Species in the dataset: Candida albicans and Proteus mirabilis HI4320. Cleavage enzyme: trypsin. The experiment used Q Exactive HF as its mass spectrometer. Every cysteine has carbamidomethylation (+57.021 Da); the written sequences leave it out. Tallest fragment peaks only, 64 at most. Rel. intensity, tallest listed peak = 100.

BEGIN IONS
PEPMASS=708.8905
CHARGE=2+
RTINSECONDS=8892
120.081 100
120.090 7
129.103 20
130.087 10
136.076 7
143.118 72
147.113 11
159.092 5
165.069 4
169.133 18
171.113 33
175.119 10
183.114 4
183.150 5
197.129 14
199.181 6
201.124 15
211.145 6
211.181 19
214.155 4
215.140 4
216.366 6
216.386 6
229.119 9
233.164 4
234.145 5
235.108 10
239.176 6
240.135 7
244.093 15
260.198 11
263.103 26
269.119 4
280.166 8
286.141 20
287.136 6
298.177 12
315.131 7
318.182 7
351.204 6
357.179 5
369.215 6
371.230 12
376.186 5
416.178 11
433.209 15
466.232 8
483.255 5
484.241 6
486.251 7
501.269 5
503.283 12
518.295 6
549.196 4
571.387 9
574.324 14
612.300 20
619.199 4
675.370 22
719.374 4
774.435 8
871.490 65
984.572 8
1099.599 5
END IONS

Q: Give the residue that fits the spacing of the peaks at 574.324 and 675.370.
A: The residue matching the gap of 101.046 is threonine (T), residue mass 101.048.

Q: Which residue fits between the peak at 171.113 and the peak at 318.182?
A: A gap of 147.069 fits phenylalanine (F), residue mass 147.068.

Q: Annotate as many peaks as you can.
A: y1 +K 147.113, y2 +L 260.198, y4 +NE 503.283, y5 +A 574.324, y6 +T 675.370, y7 +V 774.435, y8 +P 871.490, y9 +L 984.572, y10 +D 1099.599, b2 +GI 171.113, b3 +F 318.182, b4 +D 433.209, y1-H2O 129.103, y1-NH3 130.087, y3-H2O 371.230, y4-NH3 486.251, a2 143.118, internal PV-CO 169.133, internal VT-H2O 183.114, internal LP-CO 183.150, internal PV 197.129, internal VT 201.124, internal LP 211.145, internal DL 229.119, internal FD-CO 235.108, internal NE 244.093, internal FD 263.103, internal PVT-H2O 280.166, internal TAN 287.136, internal PVT 298.177, internal ANE 315.131, internal NEL 357.179, internal PVTA 369.215, internal IFD 376.186, internal TANE 416.178, internal PVTAN 483.255, internal PVTANE 612.300, imm. F 120.081

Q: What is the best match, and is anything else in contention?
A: GIFDLPVTANELK
How sure: confident

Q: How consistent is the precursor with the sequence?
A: Expected m/z 708.8903; deviation +0.3 ppm.